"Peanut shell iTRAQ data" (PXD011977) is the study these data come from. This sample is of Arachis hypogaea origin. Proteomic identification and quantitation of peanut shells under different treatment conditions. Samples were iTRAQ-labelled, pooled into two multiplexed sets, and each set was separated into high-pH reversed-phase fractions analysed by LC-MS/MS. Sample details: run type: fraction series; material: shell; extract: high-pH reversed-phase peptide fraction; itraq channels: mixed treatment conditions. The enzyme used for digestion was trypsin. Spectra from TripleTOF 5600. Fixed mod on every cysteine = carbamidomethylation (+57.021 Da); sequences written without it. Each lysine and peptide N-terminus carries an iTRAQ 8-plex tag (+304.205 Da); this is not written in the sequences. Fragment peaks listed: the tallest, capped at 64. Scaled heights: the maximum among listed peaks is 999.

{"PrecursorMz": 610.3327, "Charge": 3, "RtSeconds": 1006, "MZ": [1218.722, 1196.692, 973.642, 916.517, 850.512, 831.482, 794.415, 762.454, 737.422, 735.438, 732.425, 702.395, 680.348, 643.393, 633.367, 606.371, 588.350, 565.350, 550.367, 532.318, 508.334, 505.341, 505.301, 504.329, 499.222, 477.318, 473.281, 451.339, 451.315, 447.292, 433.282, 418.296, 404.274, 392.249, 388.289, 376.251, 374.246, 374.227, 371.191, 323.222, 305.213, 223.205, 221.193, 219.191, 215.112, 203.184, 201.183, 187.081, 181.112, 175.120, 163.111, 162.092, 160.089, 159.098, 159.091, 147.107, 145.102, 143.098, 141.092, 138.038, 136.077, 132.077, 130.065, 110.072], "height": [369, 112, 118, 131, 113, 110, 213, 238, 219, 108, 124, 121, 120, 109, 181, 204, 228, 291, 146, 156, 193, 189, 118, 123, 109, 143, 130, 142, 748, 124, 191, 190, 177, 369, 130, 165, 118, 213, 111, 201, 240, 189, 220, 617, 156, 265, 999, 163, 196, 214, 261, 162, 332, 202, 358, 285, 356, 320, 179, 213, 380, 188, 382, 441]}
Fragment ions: 451.32 -> y1 +K, 508.33 -> y2 +G, 565.35 -> y3 +G, 737.42 -> y5 +GN(+0.98), 794.42 -> y6 +G, 392.25 -> b1 +S, 606.37 -> b3 +IT, 762.45 -> b5 +VG, 588.35 -> b3-H2O, 831.48 -> b6-H2O, 159.09 -> immonium W
Proposed peptide: SITVGSWGGN(+0.98)GGK
Assignment confidence: strong, 90%
Other possibilities: none close
Calculated monoisotopic mass: 1827.9940 Da
Precursor mass error: -9.7 ppm
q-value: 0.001
Measured neutral mass: 1827.976 Da
Residues whose order the peaks leave open: I2-T3, V4-G5, S6-W7, G9-N10